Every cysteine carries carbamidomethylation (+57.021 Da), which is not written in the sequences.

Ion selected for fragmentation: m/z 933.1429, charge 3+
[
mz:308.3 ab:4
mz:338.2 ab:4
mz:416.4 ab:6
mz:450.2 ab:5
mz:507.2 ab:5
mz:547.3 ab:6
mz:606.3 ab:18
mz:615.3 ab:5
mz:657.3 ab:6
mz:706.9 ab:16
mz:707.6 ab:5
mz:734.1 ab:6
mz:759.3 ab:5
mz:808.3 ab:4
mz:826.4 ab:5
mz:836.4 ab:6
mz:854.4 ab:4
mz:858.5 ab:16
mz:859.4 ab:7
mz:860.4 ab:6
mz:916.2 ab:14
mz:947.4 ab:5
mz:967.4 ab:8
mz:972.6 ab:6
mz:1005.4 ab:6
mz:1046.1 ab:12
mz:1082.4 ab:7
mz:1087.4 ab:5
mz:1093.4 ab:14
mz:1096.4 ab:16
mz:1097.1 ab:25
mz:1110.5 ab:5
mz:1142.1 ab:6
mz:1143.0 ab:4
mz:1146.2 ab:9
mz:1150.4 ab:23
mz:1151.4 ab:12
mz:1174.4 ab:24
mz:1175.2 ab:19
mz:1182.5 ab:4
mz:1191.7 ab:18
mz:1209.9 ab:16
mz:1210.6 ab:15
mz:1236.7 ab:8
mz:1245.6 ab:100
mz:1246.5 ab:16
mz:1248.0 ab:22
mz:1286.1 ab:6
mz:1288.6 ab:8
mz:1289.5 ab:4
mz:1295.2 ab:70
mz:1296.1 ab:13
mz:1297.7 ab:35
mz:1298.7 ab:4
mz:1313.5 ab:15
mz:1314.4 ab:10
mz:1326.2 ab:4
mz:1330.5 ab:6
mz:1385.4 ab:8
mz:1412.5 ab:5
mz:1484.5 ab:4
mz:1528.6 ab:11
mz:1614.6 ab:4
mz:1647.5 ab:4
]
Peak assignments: 1093.4 [y10], 547.3 [y10(2+)], 1150.4 [y11], 1313.5 [y12], 657.3 [y12(2+)], 1412.5 [y13], 706.9 [y13(2+)], 1614.6 [y15], 858.5 [y16(2+)], 916.2 [y17(2+)], 972.6 [y18(2+)], 1046.1 [y19(2+)], 1096.4 [y20(2+)], 1146.2 [y21(2+)], 1174.4 [y22(2+)], 1209.9 [y23(2+)], 1245.6 [y24(2+)], 1295.2 [y25(2+)], 1330.5 [y26(2+)], 450.2 [b5], 507.2 [b6], 606.3 [b7], 854.4 [b9], 967.4 [b10], 1082.4 [b11], 1385.4 [b14], 1484.5 [b15], 1647.5 [b16], 1142.1 [b22(2+)], 1191.7 [b23(2+)], 1248.0 [b24(2+)], 1297.7 [b25(2+)], 1326.2 [b26(2+)], 1087.4 [y20-H2O(2+)], 1286.1 [y25-H2O(2+)], 836.4 [b9-H2O], 1182.5 [b23-H2O(2+)], 1288.6 [b25-H2O(2+)], 1151.4 [y11 iso1], 1314.4 [y12 iso1]
Proposed sequence: HAVAAGVTFLDTSDVYGPHTNEVLVGK
Posterior probability: 0.99
PTMs: none; Elemental formula: C125H193N33O40; Error: -0.5 ppm; Bonds covered: 21 of 26; Species: Oryza sativa; Precursor neutral mass: 2796.407 Da; Residues whose order the peaks leave open: S13-D14, P18-E22

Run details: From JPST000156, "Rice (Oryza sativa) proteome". The sample material stems from Oryza sativa. Conditions of this sample: material: undifferentiated cultured cells; extract: tryptic digest. Digestion of the proteins employed trypsin. The data come from LTQ Orbitrap. MS2 resolution: low (0.5 m/z tolerance).